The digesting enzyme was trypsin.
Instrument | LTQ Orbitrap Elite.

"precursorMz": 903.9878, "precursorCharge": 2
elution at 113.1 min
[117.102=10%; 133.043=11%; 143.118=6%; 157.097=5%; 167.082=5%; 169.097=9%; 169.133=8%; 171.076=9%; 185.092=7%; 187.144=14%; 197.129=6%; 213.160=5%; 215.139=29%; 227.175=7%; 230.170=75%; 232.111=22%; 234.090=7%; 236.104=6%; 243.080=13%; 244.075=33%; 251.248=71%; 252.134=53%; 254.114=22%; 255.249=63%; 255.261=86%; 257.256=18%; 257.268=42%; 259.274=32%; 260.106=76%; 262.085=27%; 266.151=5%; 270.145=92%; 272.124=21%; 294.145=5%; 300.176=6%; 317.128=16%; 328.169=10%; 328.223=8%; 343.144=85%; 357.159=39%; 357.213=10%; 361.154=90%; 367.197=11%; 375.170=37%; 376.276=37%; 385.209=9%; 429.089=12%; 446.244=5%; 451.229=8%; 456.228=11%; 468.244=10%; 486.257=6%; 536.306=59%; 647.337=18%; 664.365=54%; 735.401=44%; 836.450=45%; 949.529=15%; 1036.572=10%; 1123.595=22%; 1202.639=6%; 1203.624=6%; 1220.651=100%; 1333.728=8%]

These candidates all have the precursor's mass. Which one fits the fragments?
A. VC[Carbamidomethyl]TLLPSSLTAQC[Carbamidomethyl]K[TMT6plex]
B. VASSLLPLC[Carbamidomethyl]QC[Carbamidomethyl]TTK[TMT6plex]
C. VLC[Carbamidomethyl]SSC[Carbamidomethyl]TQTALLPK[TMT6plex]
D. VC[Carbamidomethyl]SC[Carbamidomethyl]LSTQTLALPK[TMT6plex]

A = VC[Carbamidomethyl]TLLPSSLTAQC[Carbamidomethyl]K[TMT6plex]. Ion matches (b and y): 12 for A, 1 for B, 2 for C and 2 for D.

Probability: 0.99
Explained peaks: y1 376.276 | y2 536.306 | y3 664.365 | y4 735.401 | y5 836.450 | y6 949.529 | y7 1036.572 | y8 1123.595 | y9 1220.651 | y10 1333.728 | b2 260.106 | b3 361.154 | y3-NH3 647.337 | y9-H2O 1202.639 | y9-NH3 1203.624 | b3-H2O 343.144 | b4-H2O 456.228 | a2 232.111 | int. PS-CO 157.097 | int. PS-H2O 167.082 | int. PS 185.092 | int. TL-CO 187.144 | int. TL-H2O 197.129 | int. TL 215.139 | int. LL 227.175 | int. C[Carbamidomethyl]T-CO 234.090 | int. C[Carbamidomethyl]T-H2O 244.075 | int. PSS-H2O 254.114 | int. C[Carbamidomethyl]T 262.085 | int. PSS 272.124 | int. TLL 328.223 | int. C[Carbamidomethyl]TL-H2O 357.159 | int. C[Carbamidomethyl]TL 375.170 | int. LPSS 385.209 | int. PSSLT 486.257 | immonium C(cam) 133.043 | tag ion 230.170